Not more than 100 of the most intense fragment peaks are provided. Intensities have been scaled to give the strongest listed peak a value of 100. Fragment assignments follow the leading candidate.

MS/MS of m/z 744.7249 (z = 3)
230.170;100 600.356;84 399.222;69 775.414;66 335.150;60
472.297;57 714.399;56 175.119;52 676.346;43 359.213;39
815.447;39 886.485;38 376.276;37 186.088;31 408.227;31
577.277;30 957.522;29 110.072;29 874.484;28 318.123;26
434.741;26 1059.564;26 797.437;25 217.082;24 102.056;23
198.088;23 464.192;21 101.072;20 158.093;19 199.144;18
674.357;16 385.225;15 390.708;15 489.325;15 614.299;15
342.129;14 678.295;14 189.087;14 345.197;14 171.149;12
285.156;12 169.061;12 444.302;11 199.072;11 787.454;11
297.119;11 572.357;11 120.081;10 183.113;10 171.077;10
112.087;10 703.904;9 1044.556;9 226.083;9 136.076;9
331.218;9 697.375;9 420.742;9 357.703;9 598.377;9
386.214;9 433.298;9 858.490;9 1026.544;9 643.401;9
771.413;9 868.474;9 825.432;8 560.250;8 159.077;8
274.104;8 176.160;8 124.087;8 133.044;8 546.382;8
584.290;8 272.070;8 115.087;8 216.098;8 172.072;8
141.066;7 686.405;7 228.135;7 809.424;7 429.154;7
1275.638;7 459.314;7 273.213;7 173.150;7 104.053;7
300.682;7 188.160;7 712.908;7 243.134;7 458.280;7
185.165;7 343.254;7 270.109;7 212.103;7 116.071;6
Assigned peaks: [(175.119, "y1 +R"), (335.150, "y2 +C[+57.0215]"), (464.192, "y3 +E"), (577.277, "y4 +L"), (676.346, "y5 +V"), (775.414, "y6 +V"), (874.484, "y7 +V"), (1059.564, "y9 +GQ"), (1275.638, "y11 +SE"), (359.213, "b1 +[+229.1629]-E"), (472.297, "b2 +L"), (600.356, "b3 +Q"), (714.399, "b4 +N"), (815.447, "b5 +T"), (886.485, "b6 +A"), (957.522, "b7 +A"), (1044.556, "b8 +S"), (158.093, "y1-NH3"), (318.123, "y2-NH3"), (560.250, "y4-NH3"), (697.375, "b4-NH3"), (797.437, "b5-H2O"), (868.474, "b6-H2O"), (1026.544, "b8-H2O"), (331.218, "a1"), (444.302, "a2"), (572.357, "a3"), (686.405, "a4"), (787.454, "a5"), (858.490, "a6"), (141.066, "internal AS-H2O"), (159.077, "internal AS"), (171.149, "internal VV-CO"), (186.088, "internal GQ"), (189.087, "internal SE-CO"), (198.088, "internal NT-H2O"), (199.072, "internal SE-H2O"), (199.144, "internal VV"), (216.098, "internal NT"), (217.082, "internal SE"), (228.135, "internal QV"), (243.134, "internal LE"), (274.104, "internal SEG"), (285.156, "internal GQV"), (101.072, "immonium Q"), (102.056, "immonium E"), (112.087, "immonium R-NH3"), (133.044, "immonium C(cam)"), (230.170, "tag ion")]
Matches:
1) [+229.1629]-ELQNTAASEGQVVVLEC[+57.0215]R [0.99]
Mods: a TMT 6/10/11-plex tag on the N-terminus and carbamidomethylation on C17 | Elemental formula: C90[13C]4H159N26[15N]O33S | Precursor mass error: +4.9 ppm | Intensity explained: 66% | Cleavages seen: 16 of 17 | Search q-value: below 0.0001 | From protein: Palladin (Palld, Q9ET54) | Location: 453-470 | Taxon: Mus musculus | Observed mass: 2231.153 Da | Stretches of unproven order: G10-Q11

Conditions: Species sampled: Mus musculus. Conditions of this sample: material: skeletal muscle. The protein sample was treated with trypsin for digestion. Source instrument: Q Exactive HF.